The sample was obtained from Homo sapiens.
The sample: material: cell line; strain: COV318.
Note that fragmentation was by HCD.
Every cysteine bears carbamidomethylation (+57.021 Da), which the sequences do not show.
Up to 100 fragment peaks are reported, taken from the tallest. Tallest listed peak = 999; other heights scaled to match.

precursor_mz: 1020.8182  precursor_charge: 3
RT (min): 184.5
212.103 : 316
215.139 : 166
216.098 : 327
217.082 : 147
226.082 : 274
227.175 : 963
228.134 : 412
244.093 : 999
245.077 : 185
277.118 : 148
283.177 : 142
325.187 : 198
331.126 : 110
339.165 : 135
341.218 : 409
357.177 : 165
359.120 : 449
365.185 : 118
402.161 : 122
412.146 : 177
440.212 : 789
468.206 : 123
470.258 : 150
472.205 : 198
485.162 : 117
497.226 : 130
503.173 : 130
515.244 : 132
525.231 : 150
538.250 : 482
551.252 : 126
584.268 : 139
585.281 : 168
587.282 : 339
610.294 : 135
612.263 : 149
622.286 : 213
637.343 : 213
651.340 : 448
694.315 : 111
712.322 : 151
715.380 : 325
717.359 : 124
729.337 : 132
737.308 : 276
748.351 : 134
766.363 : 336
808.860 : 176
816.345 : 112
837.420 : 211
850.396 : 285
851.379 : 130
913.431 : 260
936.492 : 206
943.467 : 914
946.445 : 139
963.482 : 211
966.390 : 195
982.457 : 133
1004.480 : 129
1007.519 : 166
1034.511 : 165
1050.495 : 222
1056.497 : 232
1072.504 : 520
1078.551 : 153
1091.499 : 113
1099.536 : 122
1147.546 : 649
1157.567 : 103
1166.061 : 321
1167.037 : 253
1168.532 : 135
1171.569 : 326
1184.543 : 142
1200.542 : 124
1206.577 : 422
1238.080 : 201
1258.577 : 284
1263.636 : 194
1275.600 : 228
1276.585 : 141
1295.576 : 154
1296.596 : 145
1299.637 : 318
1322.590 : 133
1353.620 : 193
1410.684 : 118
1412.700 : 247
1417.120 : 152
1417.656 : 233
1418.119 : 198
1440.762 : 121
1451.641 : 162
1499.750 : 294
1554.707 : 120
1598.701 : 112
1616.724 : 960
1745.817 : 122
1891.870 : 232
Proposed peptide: ILNEDGSPNLDFKPEDQPHFDIKDEF with an M+1 precursor 0.90
Modified residues: none; Theoretical neutral mass: 3058.4196 Da; Matched intensity: 44%
Peak annotations:
m/z 538.250: y4
m/z 651.340: y5
m/z 766.363: y6
m/z 913.431: y7
m/z 1050.495: y8
m/z 1147.546: y9
m/z 1275.600: y10
m/z 1616.724: y13
m/z 808.860: y13++
m/z 1891.870: y15
m/z 946.445: y15++
m/z 1166.061: y19++
m/z 1238.080: y21++
m/z 1295.576: y22++
m/z 1417.120: y24++
m/z 227.175: b2
m/z 341.218: b3
m/z 470.258: b4
m/z 585.281: b5
m/z 729.337: b7
m/z 1168.532: b11
m/z 277.118: y2-H2O
m/z 748.351: y6-H2O
m/z 1258.577: y10-NH3
m/z 1598.701: y13-H2O
m/z 1200.542: y20-H2O++
m/z 712.322: b7-NH3
m/z 325.187: int(PNL)
m/z 339.165: int(LNE-H2O)
m/z 357.177: int(LNE)
m/z 359.120: int(NED)
m/z 440.212: int(PNLD)
m/z 472.205: int(LNED)
m/z 587.282: int(PNLDF)
m/z 610.294: int(PHFDI)
m/z 715.380: int(PNLDFK)